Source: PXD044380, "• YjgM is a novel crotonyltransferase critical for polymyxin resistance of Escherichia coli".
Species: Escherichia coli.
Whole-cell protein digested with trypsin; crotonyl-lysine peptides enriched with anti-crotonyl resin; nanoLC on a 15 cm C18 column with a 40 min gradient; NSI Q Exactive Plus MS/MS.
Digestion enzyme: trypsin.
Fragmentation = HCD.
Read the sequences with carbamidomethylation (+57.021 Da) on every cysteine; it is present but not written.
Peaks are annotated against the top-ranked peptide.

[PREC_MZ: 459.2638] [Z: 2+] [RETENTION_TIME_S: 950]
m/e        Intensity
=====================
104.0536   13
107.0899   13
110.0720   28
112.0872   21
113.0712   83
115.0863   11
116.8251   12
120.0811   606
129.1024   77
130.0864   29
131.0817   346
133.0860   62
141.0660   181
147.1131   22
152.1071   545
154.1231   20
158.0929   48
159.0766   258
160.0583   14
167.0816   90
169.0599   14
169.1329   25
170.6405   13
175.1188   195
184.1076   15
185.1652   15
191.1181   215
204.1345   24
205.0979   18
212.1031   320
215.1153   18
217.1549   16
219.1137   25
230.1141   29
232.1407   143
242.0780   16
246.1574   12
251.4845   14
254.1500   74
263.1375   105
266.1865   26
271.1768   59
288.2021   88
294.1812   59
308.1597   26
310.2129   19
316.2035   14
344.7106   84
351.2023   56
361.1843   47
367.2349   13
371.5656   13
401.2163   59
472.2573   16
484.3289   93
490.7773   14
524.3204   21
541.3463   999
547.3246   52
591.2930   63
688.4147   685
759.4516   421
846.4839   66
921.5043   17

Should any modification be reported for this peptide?
Yes, list crotonylation on K6.

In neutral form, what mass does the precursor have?
The value is 916.513 Da, the product of (m/z − 1.00728) and 2.

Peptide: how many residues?
It contains 8 residues.

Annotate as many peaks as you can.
{"immonium R-NH3": 112.0872, "immonium F": 120.0811, "a2": 131.0817, "b2-H2O": 141.0660, "y1-NH3": 158.0929, "b2": 159.0766, "y1": 175.1188, "int(AF-CO)": 191.1181, "int(FG)": 205.0979, "b3-H2O": 212.1031, "int(AF)": 219.1137, "b3": 230.1141, "int(GK(+68.03))": 254.1500, "y4++": 271.1768, "y2": 288.2021, "int(K(+68.03)L)": 310.2129, "y5++": 344.7106, "int(GK(+68.03)L)": 367.2349, "int(FGK(+68.03))": 401.2163, "int(AFGK(+68.03))": 472.2573, "y3": 484.3289, "y4-NH3": 524.3204, "y4": 541.3463, "y5": 688.4147, "y6": 759.4516, "y7": 846.4839}

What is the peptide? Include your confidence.
ASAFGK(+68.03)LR - 99%